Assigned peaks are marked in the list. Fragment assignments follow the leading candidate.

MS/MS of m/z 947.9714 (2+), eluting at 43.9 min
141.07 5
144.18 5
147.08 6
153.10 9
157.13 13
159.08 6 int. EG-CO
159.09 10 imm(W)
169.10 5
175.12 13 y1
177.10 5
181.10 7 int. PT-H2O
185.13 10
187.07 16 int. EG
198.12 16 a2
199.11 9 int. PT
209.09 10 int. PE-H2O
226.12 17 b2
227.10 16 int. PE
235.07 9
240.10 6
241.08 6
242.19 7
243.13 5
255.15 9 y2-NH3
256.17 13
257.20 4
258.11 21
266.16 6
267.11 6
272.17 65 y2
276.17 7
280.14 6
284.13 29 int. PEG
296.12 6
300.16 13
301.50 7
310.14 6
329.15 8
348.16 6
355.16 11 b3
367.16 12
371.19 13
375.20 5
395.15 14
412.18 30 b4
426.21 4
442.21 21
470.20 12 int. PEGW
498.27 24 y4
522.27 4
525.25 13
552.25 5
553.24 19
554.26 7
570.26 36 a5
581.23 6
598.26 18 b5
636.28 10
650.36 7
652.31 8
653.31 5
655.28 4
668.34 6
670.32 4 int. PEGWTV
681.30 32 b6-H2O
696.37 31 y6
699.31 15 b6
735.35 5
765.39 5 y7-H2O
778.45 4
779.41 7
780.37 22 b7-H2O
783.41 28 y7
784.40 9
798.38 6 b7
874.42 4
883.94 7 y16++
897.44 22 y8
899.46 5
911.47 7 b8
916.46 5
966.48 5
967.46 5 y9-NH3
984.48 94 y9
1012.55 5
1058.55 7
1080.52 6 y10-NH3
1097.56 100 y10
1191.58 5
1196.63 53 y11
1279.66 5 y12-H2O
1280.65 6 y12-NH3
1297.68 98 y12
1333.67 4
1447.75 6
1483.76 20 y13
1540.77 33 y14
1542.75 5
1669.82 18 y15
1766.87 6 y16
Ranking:
1) [Carbamidomethyl]-APEGWTVISNSPTPEPR (60%)
2) another sequence or form (40%)
Neutral mass: 1893.928 Da

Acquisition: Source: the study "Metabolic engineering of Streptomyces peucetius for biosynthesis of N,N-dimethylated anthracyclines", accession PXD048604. Sample species: Streptomyces peucetius subsp. caesius. enzyme=trypsin. Spectra from Q Exactive HF, fragmentation method HCD.